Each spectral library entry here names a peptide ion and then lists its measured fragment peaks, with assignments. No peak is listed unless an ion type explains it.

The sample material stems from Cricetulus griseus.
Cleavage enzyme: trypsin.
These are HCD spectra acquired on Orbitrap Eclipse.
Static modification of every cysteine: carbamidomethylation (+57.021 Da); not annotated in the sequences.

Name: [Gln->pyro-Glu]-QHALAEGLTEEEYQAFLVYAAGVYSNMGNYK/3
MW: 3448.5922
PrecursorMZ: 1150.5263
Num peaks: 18
433.221 14 b4+
481.242 14 y4+
504.261 14 b5+
726.323 20 y6+
791.845 27 b14++
803.394 15 b8+
813.359 22 y7+
827.368 100 b15++
900.902 18 b16++
901.406 24 b16++ isotope
976.418 45 y8+
1132.518 63 y10+
1162.518 16 b11+
1203.536 34 y11+
1291.571 26 b12+
1437.647 28 y13+
1653.744 31 b15+
1800.812 15 b16+
Conf.: high

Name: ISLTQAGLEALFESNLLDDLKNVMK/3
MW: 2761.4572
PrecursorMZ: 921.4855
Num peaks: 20
201.123 54 b2+
230.113 22 int. TQ
296.196 44 b3-H2O+
847.460 26 y7+
889.968 25 y15++
925.478 41 y16++
944.468 25 y8-H2O+
962.495 34 y8+
989.993 25 y17++
1075.069 55 y19++
1075.569 100 y9+
1110.589 84 y20++
1166.095 27 y21-NH3++
1174.603 25 y21++
1225.129 37 y22++
1325.200 22 y24++
1389.728 47 y12+
1518.795 38 y13+
1665.854 48 y14+
1778.947 30 y15+
Conf.: very high